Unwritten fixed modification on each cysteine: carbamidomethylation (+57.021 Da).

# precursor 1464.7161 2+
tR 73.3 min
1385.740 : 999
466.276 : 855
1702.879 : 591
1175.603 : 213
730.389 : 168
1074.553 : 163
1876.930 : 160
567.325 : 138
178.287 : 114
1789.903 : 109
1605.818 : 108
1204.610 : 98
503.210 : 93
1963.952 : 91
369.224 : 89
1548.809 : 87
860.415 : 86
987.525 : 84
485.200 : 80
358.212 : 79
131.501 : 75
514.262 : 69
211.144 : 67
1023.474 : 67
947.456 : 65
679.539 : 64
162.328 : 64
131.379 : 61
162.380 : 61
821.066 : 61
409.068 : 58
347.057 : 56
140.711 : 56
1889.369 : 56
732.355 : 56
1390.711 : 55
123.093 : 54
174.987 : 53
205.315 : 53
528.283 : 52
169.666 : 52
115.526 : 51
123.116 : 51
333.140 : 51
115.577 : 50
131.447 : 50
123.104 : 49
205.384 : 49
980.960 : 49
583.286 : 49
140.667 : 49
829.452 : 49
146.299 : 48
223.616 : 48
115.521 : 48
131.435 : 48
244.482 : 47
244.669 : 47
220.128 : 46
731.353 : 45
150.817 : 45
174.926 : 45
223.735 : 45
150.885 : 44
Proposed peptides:
1. TSSGSTPLFSSSSPGYPLTSGTVYTPPPR, 99%
Calculated monoisotopic mass: 2927.4189 Da
Mass error: -0.4 ppm
Matched intensity: 67%
Cleavages seen: 18 of 28
Fragment annotation: 211.14 is internal PL; 333.14 is b(4); 358.21 is internal PLF; 369.22 is y(3); 466.28 is y(4); 503.21 is b(6)-18; 528.28 is internal PGYPL; 567.33 is y(5); 730.39 is y(6); 731.35 is b(8); 829.45 is y(7); 860.42 is b(9)-18; 947.46 is b(10)-18; 987.53 is y(9); 1074.55 is y(10); 1175.60 is y(11); 1204.61 is y(23)(2+); 1385.74 is y(13); 1548.81 is y(14); 1605.82 is y(15); 1702.88 is y(16); 1789.90 is y(17); 1876.93 is y(18); 1963.95 is y(19)

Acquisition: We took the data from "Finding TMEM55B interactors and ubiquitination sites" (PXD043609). The sample comes from Homo sapiens. Recorded for this sample: strain: U2OS; material: cells; genotype: overexpression of TMEM55B-GFP; extract: GFP immunoprecipitation, gel bands. Peptides were generated by digestion with trypsin. Peptides were fragmented with HCD and the spectra were recorded on Orbitrap Fusion Lumos.